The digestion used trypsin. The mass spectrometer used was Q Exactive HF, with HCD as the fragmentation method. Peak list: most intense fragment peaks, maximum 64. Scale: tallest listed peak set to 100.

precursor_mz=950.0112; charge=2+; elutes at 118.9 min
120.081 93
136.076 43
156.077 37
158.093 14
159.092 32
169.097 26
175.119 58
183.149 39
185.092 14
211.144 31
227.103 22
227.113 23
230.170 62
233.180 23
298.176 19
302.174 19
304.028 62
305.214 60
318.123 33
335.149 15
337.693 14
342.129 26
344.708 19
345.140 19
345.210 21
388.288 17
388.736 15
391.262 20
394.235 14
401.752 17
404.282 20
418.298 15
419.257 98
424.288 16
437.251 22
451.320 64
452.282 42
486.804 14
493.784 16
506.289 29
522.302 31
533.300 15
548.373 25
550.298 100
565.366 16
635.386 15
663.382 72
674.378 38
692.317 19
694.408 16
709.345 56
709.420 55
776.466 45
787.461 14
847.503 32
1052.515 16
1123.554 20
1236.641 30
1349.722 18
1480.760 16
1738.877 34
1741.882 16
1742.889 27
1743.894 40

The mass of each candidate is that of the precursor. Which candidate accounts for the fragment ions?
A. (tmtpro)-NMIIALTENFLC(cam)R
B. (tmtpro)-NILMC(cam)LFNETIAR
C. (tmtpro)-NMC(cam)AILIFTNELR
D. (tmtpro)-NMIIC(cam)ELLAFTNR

Chosen: A ((tmtpro)-NMIIALTENFLC(cam)R).

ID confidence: confident, 99%
Fragment annotation: 120.081 is imm(F); 158.093 is y1-17; 175.119 is y1; 305.214 is whole tag; 318.123 is y2-17; 335.149 is y2; 345.140 is int(TEN); 391.262 is a1; 419.257 is b1; 522.302 is a2; 550.298 is b2; 635.386 is a3; 663.382 is b3; 692.317 is y5-17; 709.345 is y5; 776.466 is b4; 847.503 is b5; 1052.515 is y8; 1123.554 is y9; 1236.641 is y10; 1349.722 is y11; 1480.760 is y12